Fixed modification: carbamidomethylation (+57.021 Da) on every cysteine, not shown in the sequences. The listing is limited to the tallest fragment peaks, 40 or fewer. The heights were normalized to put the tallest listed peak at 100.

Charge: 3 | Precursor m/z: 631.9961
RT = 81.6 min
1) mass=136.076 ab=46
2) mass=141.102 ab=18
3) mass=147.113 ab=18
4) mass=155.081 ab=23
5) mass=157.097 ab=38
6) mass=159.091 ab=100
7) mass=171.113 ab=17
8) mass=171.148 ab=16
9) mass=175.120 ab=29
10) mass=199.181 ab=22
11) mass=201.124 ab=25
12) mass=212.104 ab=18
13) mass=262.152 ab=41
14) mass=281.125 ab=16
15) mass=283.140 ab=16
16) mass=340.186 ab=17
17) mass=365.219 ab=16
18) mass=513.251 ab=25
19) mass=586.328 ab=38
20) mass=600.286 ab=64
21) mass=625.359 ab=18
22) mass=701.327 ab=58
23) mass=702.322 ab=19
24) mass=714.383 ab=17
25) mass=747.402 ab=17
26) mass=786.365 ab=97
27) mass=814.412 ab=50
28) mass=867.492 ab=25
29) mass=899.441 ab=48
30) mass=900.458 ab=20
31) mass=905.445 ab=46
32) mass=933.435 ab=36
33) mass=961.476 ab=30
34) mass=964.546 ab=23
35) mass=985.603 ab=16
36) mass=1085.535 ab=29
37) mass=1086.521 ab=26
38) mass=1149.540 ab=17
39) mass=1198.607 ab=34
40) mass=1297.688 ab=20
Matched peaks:
y1 +R 175.120
y4 +SHN 513.251
y5 +S 600.286
y6 +W 786.365
y7 +L 899.441
y8 +W 1085.535
y9 +L 1198.607
y10 +V 1297.688
b2 +VG 157.097
internal PNA 283.140
imm W 159.091
Best hit: VGSPNAAVLWLWSSHNR, secure, 99%
PTMs: none; Molecular formula: C86H128N26O23; Theoretical neutral mass: 1892.9646 Da; Explained intensity: 40%; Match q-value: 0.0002; Taxon: Homo sapiens; Observed mass: 1892.966 Da; Residues the ladder does not order: V1-G2, S3-A7, S14-N16

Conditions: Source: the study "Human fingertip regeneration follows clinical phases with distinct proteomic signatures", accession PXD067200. The sample analysed here came from Homo sapiens. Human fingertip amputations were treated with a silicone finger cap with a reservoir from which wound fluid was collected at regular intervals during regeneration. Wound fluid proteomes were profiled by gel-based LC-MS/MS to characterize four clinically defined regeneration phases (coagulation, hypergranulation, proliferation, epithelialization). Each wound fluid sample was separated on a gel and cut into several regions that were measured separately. Conditions of this sample: material: wound fluid; clinical group: fingertip amputation wound; treatment: silicone finger cap. Digested with trypsin. The peptides were measured on Q Exactive HF.